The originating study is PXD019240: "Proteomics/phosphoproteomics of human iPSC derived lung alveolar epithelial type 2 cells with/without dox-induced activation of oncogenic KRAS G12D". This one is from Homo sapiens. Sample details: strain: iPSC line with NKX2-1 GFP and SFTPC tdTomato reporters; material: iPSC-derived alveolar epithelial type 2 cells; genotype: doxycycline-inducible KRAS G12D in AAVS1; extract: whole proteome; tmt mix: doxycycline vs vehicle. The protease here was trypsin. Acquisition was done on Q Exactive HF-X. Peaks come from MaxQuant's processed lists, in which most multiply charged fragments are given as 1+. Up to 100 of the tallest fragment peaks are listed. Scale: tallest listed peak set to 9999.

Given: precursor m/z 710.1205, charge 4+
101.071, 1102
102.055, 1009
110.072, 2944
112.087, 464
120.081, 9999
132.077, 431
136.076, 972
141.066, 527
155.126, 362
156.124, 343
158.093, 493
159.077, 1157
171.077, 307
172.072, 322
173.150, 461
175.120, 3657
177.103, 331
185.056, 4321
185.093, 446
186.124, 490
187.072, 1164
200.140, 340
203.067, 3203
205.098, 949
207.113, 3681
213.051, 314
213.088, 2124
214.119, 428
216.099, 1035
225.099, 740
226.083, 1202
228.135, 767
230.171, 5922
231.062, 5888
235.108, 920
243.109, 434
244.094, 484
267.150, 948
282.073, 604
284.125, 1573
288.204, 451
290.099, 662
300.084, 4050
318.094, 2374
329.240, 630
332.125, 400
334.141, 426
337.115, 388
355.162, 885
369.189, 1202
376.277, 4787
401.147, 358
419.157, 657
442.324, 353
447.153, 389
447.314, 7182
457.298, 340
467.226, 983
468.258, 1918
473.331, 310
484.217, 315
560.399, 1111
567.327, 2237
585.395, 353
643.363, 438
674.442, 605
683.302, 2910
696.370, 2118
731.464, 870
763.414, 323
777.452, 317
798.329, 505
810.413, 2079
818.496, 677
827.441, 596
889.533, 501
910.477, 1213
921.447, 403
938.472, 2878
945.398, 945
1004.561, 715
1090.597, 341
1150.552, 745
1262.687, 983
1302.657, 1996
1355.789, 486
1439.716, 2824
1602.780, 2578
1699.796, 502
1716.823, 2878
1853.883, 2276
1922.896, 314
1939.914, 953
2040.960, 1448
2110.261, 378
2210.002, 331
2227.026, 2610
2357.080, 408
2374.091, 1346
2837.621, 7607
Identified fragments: 101.071 imm Q, 102.055 imm E, 112.087 imm R-NH3, 216.099 ASG internal, 230.171 whole tag, 284.125 PDA internal, 355.162 PDAA internal, 369.189 b3+, 376.277 y1+, 447.314 y2+, 468.258 b4+, 560.399 y3+, 567.327 b5+, 674.442 y4+, 696.370 b6+, 731.464 y5+, 810.413 b7+, 818.496 y6+, 889.533 y7+, 910.477 a8+, 921.447 b8-NH3+, 938.472 b8+, 1004.561 y8+, 1150.552 b10+, 1602.780 b15-H2O+, 1716.823 b16-H2O+
Assignment: RPDVVENQPDAASQLNVDASGNLAK[TMT6plex], probability 0.99
Mods: a TMT 6/10/11-plex tag on K25; Formula: C116[13C]4H198N35[15N]O43; Monoisotopic mass: 2836.4518 Da; Precursor mass error: +0.4 ppm; Organism: Homo sapiens